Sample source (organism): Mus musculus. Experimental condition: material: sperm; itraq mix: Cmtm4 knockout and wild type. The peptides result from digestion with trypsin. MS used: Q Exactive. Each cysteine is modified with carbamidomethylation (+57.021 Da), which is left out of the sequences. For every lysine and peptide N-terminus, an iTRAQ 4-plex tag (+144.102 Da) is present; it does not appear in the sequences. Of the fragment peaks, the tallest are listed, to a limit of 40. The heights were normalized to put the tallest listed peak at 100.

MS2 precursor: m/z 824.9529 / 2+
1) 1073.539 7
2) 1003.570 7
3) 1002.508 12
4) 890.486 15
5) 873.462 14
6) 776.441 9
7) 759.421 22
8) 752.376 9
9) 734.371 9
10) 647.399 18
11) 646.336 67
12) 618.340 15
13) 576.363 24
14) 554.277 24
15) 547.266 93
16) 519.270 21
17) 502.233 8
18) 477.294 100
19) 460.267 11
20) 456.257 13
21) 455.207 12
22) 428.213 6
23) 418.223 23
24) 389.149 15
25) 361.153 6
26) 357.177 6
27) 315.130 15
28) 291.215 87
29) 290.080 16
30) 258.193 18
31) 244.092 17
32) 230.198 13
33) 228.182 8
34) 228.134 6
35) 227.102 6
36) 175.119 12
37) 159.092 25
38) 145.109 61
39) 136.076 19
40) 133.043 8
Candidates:
- ICEVINEAVWK, probability 99%
Species: Mus musculus; Precursor neutral mass: 1647.891 Da; Stretches of unproven order: none
Interpreted peaks: y1 at 291.215; y2 at 477.294; y3 at 576.363; y4 at 647.399; y5 at 776.441; y6 at 890.486; y7 at 1003.570; b1 at 258.193; b2 at 418.223; b3 at 547.266; b4 at 646.336; b5 at 759.421; b6 at 873.462; b7 at 1002.508; b8 at 1073.539; y2-NH3 at 460.267; a1 at 230.198; a3 at 519.270; a4 at 618.340; int. IN at 228.134; int. NE at 244.092; int. CE at 290.080; int. NEA at 315.130; int. INE at 357.177; int. CEV at 389.149; int. INEA at 428.213; int. CEVI at 502.233; C(cam) immonium at 133.043; W immonium at 159.092; whole tag at 145.109